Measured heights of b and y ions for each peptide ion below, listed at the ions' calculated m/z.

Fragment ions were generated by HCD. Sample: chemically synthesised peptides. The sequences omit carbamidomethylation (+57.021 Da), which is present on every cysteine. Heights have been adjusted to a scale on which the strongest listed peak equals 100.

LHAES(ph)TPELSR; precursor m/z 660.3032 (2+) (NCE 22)
x 251.150 | intensity 100 | id b2
x 1069.456 | intensity 100 | id y9
x 603.761 | intensity 55 | id y10^2
x 322.187 | intensity 28 | id b3
x 601.330 | intensity 27 | id y5
x 702.378 | intensity 21 | id y6
x 451.230 | intensity 15 | id b4
x 869.376 | intensity 13 | id y7
x 998.419 | intensity 13 | id y8
x 262.151 | intensity 9 | id y2
x 719.276 | intensity 8 | id b6
x 1058.455 | intensity 8 | id b9
x 375.235 | intensity 6 | id y3
x 175.119 | intensity 5 | id y1
x 945.371 | intensity 4 | id b8

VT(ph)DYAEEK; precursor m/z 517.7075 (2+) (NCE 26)
x 754.325 | intensity 100 | id y6
x 639.298 | intensity 62 | id y5
x 276.155 | intensity 47 | id y2
x 476.235 | intensity 41 | id y4
x 935.339 | intensity 36 | id y7
x 281.090 | intensity 20 | id b2
x 147.113 | intensity 17 | id y1
x 405.198 | intensity 16 | id y3
x 396.117 | intensity 4 | id b3
x 559.180 | intensity 2 | id b4
x 759.260 | intensity 2 | id b6
x 320.153 | intensity 1 | id y5^2

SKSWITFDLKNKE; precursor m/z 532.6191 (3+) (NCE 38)
x 216.134 | intensity 100 | id b2
x 518.293 | intensity 72 | id y4
x 390.198 | intensity 66 | id y3
x 316.192 | intensity 53 | id y5^2
x 994.520 | intensity 53 | id y8
x 631.377 | intensity 46 | id y5
x 746.404 | intensity 45 | id y6
x 148.060 | intensity 41 | id y1
x 489.246 | intensity 36 | id b4
x 276.155 | intensity 34 | id y2
x 893.473 | intensity 30 | id y7
x 303.166 | intensity 29 | id b3
x 1107.604 | intensity 20 | id y9
x 447.240 | intensity 18 | id y7^2
x 497.764 | intensity 18 | id y8^2
x 602.330 | intensity 18 | id b5
x 554.306 | intensity 11 | id y9^2
x 373.706 | intensity 9 | id y6^2
x 703.377 | intensity 9 | id b6
x 352.192 | intensity 7 | id b6^2
x 259.650 | intensity 5 | id y4^2
x 690.862 | intensity 5 | id y11^2
x 965.473 | intensity 5 | id b8
x 647.346 | intensity 4 | id y10^2
x 245.126 | intensity 3 | id b4^2

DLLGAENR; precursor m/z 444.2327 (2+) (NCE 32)
x 546.263 | intensity 100 | id y5
x 659.347 | intensity 47 | id y6
x 229.118 | intensity 33 | id b2
x 489.242 | intensity 12 | id y4
x 289.162 | intensity 8 | id y2
x 175.119 | intensity 7 | id y1
x 418.204 | intensity 6 | id y3
x 330.177 | intensity 3 | id y6^2
x 342.202 | intensity 1 | id b3

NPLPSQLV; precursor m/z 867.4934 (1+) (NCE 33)
x 543.314 | intensity 100 | id y5
x 325.187 | intensity 82 | id b3
x 212.103 | intensity 46 | id b2
x 359.229 | intensity 11 | id y3
x 656.398 | intensity 11 | id y6
x 118.086 | intensity 8 | id y1
x 753.451 | intensity 8 | id y7
x 231.170 | intensity 7 | id y2
x 446.261 | intensity 6 | id y4
x 509.272 | intensity 5 | id b5
x 637.330 | intensity 5 | id b6
x 750.414 | intensity 5 | id b7
x 422.240 | intensity 4 | id b4